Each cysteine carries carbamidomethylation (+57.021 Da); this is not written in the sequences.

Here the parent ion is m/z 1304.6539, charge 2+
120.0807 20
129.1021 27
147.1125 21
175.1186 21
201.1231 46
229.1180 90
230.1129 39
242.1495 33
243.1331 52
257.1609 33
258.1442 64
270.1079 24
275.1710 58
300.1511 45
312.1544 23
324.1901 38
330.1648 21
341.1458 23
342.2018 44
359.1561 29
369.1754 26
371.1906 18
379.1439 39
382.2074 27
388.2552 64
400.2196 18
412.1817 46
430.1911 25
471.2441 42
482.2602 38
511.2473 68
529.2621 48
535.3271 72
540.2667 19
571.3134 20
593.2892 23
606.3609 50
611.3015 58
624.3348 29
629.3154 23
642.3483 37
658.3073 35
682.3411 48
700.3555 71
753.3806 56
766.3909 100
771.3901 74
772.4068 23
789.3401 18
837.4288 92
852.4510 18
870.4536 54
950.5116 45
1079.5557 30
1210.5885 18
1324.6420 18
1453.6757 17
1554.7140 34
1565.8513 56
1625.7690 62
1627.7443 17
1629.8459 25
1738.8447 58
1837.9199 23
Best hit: EVIESAAAVLATENMELACAFIQK
Confidence: 0.99
Modifications: only the fixed ones; Chemical formula: C113H186N28O38S2; Theoretical neutral mass: 2607.2924 Da; Precursor mass error: +0.3 ppm; Explained intensity: 72%; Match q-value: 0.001; Measured neutral mass: 2607.293 Da; Order not fixed by the main ion series: E1-V2, S5-A6
Matched peaks:
120.0807 20 F immonium
129.1021 27 y1-18
147.1125 21 y1
175.1186 21 none
201.1231 46 a2
229.1180 90 b2
230.1129 39 int. SAA
242.1495 33 int. IQ
243.1331 52 int. IE
257.1609 33 y2-18
258.1442 64 y2-17
270.1079 24 none
275.1710 58 y2
300.1511 45 none
312.1544 23 int. IES-18
324.1901 38 b3-18
330.1648 21 int. IES
341.1458 23 none
342.2018 44 b3
359.1561 29 int. ESAA
369.1754 26 none
371.1906 18 none
379.1439 39 int. CAF
382.2074 27 none
388.2552 64 y3
400.2196 18 none
412.1817 46 none
430.1911 25 none
471.2441 42 b4
482.2602 38 none
511.2473 68 none
529.2621 48 none
535.3271 72 y4
540.2667 19 b5-18
571.3134 20 none
593.2892 23 none
606.3609 50 y5
611.3015 58 b6-18
624.3348 29 none
629.3154 23 b6
642.3483 37 none
658.3073 35 none
682.3411 48 b7-18
700.3555 71 b7
753.3806 56 b8-18
766.3909 100 y6
771.3901 74 b8
772.4068 23 none
789.3401 18 none
837.4288 92 y7
852.4510 18 b9-18
870.4536 54 b9
950.5116 45 y8
1079.5557 30 y9
1210.5885 18 y10
1324.6420 18 y11
1453.6757 17 y12
1554.7140 34 y13
1565.8513 56 none
1625.7690 62 y14
1627.7443 17 none
1629.8459 25 none
1738.8447 58 y15
1837.9199 23 y16

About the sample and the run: Species listed for the study: Spodoptera frugiperda and Trichoplusia ni. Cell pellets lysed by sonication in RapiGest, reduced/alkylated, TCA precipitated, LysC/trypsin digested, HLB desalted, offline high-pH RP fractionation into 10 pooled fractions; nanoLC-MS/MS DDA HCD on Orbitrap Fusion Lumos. Conditions of this sample: strain: Sf21; material: cells; extract: tryptic peptides, high pH reversed-phase prefractionated; method: MaxQuant Andromeda peak list, HCD FTMS. Protease: trypsin. Processing: isotope clusters collapsed and converted to charge 1; other peaks left as measured.